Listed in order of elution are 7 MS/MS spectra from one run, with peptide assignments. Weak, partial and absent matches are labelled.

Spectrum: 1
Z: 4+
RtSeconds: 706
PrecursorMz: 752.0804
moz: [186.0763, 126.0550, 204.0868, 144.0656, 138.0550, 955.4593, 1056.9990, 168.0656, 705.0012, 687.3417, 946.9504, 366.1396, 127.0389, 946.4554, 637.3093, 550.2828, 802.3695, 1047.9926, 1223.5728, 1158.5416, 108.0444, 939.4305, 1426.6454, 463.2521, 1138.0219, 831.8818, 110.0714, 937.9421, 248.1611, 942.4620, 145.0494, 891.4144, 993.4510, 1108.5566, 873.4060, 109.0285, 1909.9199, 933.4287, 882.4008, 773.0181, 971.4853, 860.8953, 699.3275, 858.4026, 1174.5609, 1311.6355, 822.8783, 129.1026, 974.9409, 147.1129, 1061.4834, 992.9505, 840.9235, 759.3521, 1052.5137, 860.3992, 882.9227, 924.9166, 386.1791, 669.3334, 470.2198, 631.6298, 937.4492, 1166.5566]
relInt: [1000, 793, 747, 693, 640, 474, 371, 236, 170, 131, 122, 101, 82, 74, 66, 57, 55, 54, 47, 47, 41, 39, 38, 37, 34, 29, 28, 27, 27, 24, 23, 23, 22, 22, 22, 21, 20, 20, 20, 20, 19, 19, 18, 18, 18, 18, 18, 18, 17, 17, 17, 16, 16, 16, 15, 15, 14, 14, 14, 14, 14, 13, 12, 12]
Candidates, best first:
- NDRSTVANLHDHSSQTK with O-linked sugar of composition HexNAc3Hex3 (+1095.397 Da) (unlocalised) (prob. 0.90)
Neutral mass: 3004.292 Da
Peak labels:
y1	147.1129
y2	248.1611
y4	463.2521
y5	550.2828
y6	687.3417
y7	802.3695
y8	939.4305
y8²⁺	470.2198
y9	1052.5137
y10	1166.5566
y15²⁺	840.9235
b3	386.1791
b8	858.4026
b9	971.4853
b10	1108.5566
b11	1223.5728
b15²⁺	831.8818
b16²⁺	882.4008
y1-H2O	129.1026
y6-H2O	669.3334
b15-H2O²⁺	822.8783
b16-H2O²⁺	873.4060
ox HexNAc fragment	138.0550
ox HexNAc fragment	144.0656
ox HexNAc-2H2O	168.0656
ox HexNAc-H2O	186.0763
ox HexNAc	204.0868
ox HexHexNAc	366.1396
Y0³⁺	637.3093
Y1³⁺	705.0012
Y0²⁺	955.4593
Y1²⁺	1056.9990
Y0	1909.9199
immonium H	110.0714

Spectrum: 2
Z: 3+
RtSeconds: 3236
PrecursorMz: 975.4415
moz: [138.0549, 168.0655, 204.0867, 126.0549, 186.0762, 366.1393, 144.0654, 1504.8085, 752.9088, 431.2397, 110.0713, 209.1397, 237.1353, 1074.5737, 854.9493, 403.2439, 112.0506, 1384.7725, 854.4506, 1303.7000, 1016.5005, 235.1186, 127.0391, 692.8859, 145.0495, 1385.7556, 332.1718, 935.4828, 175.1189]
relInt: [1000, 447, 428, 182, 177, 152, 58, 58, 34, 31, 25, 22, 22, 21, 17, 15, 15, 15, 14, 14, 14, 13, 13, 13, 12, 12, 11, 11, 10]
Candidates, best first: none found
Neutral mass: 2923.303 Da

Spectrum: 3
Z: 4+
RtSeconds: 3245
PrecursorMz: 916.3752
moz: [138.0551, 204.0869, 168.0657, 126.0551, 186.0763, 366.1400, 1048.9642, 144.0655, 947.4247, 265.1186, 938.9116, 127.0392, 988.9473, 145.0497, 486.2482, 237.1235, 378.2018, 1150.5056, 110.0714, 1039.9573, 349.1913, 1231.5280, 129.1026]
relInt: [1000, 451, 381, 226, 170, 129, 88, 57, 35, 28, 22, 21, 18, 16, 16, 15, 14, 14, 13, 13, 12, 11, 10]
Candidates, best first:
- TYLFGHEENSTEHAMK with an N-glycan of about 1769 Da, composition not settled (prob. 0.90)
Neutral mass: 3661.472 Da
Peak labels:
y3	349.1913
y4	486.2482
b2	265.1186
b3	378.2018
y1-H2O	129.1026
a2	237.1235
ox HexNAc fragment	138.0551
ox HexNAc fragment	144.0655
ox HexNAc-2H2O	168.0657
ox HexNAc-H2O	186.0763
ox HexNAc	204.0869
ox HexHexNAc	366.1400
Y0²⁺	947.4247
Y1²⁺	1048.9642
Y2²⁺	1150.5056
Y3²⁺	1231.5280
immonium H	110.0714

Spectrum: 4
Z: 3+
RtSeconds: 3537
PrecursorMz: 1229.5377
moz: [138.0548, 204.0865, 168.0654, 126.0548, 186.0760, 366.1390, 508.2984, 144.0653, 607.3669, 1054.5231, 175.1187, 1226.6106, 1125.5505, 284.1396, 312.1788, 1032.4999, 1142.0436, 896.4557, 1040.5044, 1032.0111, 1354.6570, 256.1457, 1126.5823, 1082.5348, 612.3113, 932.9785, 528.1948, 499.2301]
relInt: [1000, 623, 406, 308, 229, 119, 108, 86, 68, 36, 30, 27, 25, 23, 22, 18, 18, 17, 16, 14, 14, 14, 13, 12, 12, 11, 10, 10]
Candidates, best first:
- AGSPWINQTAGTSSDVPVHR, glycosylated (about 1607 Da of glycan, composition uncertain) (prob. 0.90)
Neutral mass: 3685.591 Da
Peak labels:
y1	175.1187
y2	312.1788
y4	508.2984
y5	607.3669
y8	896.4557
y10	1054.5231
y11	1125.5505
y12	1226.6106
y13	1354.6570
y17²⁺	932.9785
b5	499.2301
b6	612.3113
ox HexNAc fragment	138.0548
ox HexNAc fragment	144.0653
ox HexNAc-2H2O	168.0654
ox HexNAc-H2O	186.0760
ox HexNAc	204.0865
ox HexHexNAc	366.1390
ox Hex2HexNAc	528.1948
Y0²⁺	1040.5044
Y1²⁺	1142.0436
internal PW-CO	256.1457
internal PW	284.1396

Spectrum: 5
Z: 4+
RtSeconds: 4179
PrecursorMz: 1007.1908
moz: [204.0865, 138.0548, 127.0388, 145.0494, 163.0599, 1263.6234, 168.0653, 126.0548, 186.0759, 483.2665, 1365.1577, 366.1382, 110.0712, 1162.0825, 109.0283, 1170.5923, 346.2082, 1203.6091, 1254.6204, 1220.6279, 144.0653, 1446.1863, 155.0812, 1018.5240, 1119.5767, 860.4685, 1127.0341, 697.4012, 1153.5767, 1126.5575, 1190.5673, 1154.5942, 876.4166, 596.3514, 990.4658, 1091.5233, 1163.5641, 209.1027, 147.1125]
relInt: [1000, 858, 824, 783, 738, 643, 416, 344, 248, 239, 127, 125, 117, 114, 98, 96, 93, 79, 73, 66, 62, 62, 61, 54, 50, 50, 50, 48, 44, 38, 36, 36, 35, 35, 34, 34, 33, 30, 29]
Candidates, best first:
- ADGSFRLEN[+1702.5813]ITTGTYTIHAQK (prob. 0.90)
Mass error: -1.9 ppm
Source protein: BOS complex subunit NOMO1 (Nomo1, Q6GQT9)
Neutral mass: 4024.734 Da
Order not shown by the fragments: D2-E8, G13-T14, A19-Q20
Peak labels:
y1	147.1125
y3	346.2082
y4	483.2665
y5	596.3514
y6	697.4012
y7	860.4685
y9	1018.5240
y10	1119.5767
y11	1220.6279
y20²⁺	1126.5575
b8	876.4166
b9	990.4658
y11-NH3	1203.6091
ox HexNAc fragment	138.0548
ox HexNAc fragment	144.0653
ox HexNAc-2H2O	168.0653
ox HexNAc-H2O	186.0759
ox HexNAc	204.0865
ox HexHexNAc	366.1382
Y0²⁺	1162.0825
Y1²⁺	1263.6234
Y2²⁺	1365.1577
Y3²⁺	1446.1863
internal HA	209.1027
immonium H	110.0712

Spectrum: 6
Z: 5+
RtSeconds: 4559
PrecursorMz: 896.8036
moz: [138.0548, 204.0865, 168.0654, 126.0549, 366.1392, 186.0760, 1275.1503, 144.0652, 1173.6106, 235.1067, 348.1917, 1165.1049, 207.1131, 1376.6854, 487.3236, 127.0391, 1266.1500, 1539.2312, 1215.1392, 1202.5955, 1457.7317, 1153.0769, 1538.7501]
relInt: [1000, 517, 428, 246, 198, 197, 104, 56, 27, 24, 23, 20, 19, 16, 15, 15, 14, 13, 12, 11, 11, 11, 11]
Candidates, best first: unidentified
Neutral mass: 4478.982 Da

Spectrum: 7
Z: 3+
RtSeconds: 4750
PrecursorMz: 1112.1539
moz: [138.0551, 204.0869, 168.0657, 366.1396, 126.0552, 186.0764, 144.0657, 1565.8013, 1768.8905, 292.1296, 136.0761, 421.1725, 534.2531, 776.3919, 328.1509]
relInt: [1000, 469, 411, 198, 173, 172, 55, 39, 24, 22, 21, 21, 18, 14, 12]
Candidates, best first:
- YQEIIELESSLNK, glycosylated (about 1769 Da of glycan, composition uncertain) (prob. 0.90)
Neutral mass: 3333.440 Da
Peak labels:
b2	292.1296
b3	421.1725
b4	534.2531
b6	776.3919
ox HexNAc fragment	138.0551
ox HexNAc fragment	144.0657
ox HexNAc-2H2O	168.0657
ox HexNAc-H2O	186.0764
ox HexNAc	204.0869
ox HexHexNAc	366.1396
Y0	1565.8013
Y1	1768.8905
immonium Y	136.0761

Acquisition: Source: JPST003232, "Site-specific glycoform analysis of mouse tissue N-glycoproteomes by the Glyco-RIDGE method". Derived from Mus musculus. Tissue proteins digested, glycopeptides enriched and desialylated (sialidase), optionally fractionated on ODS; analysed on monolithic column nanoLC with LTQ Orbitrap Velos, data-dependent HCD. Conditions of this sample: material: testis. The proteins underwent trypsin digestion. Measurements were performed with LTQ Orbitrap Velos as the instrument.